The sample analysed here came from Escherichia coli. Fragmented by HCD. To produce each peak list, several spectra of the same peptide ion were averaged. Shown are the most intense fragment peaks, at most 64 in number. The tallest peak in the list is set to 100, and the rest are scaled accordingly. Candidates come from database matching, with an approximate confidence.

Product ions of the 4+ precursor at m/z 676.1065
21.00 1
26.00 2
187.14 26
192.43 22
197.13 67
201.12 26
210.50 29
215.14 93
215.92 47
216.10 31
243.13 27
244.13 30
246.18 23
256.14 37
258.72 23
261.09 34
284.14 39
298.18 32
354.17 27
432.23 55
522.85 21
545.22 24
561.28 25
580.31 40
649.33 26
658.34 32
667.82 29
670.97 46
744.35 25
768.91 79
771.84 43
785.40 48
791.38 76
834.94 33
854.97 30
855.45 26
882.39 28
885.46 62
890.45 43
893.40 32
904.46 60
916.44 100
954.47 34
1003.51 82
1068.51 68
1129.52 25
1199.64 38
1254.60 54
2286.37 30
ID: AAYSSGKPAIGVGAGNTPVVIDETADIK
ID confidence: 60%
Labelled peaks: b11 = 1003.51 | y7 = 791.38 | y8 = 904.46 | b20-H2O²⁺ = 890.45 | b13²⁺ = 580.31 | y11 = 1199.64 | y6-H2O = 658.34 | internal TPV = 298.18 | b8-H2O = 744.35